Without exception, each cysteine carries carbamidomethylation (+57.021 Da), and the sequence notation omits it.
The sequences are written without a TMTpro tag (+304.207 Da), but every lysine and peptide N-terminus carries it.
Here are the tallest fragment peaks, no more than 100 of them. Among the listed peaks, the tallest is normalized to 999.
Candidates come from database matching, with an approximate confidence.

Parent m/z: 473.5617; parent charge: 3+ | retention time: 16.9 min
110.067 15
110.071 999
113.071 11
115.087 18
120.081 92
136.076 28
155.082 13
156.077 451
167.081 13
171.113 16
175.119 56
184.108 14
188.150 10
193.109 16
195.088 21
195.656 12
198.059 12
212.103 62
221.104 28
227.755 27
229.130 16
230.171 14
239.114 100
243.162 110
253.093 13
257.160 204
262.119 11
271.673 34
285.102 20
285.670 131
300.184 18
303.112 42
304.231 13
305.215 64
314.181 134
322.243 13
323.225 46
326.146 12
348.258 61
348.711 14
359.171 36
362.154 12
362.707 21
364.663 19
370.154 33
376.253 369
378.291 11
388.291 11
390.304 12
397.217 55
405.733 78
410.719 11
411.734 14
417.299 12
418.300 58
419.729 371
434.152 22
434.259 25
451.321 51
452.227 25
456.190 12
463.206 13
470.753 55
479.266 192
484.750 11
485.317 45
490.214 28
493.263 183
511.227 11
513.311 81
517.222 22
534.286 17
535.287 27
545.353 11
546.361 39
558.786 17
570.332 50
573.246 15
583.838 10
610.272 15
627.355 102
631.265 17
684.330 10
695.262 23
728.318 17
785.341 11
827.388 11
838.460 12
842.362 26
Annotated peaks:
immonium H	110.071
immonium F	120.081
int GP	155.082
y1	156.077
int PN-CO	184.108
int HG	195.088
int PN	212.103
y2-CH4SO	239.114
b2(2+)	257.160
int NF	262.119
y2-H2O	285.102
b3(2+)	285.670
y2	303.112
tag ion	305.215
b4(2+)	314.181
int GGPN	326.146
a1	348.258
int PNF	359.171
b5(2+)	362.707
y3-CH4SO	370.154
b1	376.253
b6-H2O(2+)	410.719
b6(2+)	419.729
y3	434.152
parent-CH4SO(3+)	452.227
b7-NH3(2+)	484.750
a2	485.317
int PNFM	490.214
b7(2+)	493.263
b2	513.311
y4-CH4SO	517.222
b8(2+)	558.786
b3	570.332
b4	627.355
y5-CH4SO	631.265
y5	695.262
y6-CH4SO	728.318
y7-CH4SO	785.341
y8-CH4SO	842.362
Rank 1: AHGGPNFMM(+15.99)H
Match probability: 99%
Close rivals: nothing close
PTMs: oxidation on M9 | Explained intensity: 74% | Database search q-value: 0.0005 | Protein match: CCR4-NOT transcription complex subunit 1 (CNOT1, A5YKK6) | Location: 1824-1833 | Cleavage: one end was not made by the enzyme

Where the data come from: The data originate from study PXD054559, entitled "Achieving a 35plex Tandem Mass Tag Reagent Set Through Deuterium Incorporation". The origin of the sample is Homo sapiens. Recorded for this sample: material: cells. Protease used: trypsin. Fragmentation method: HCD.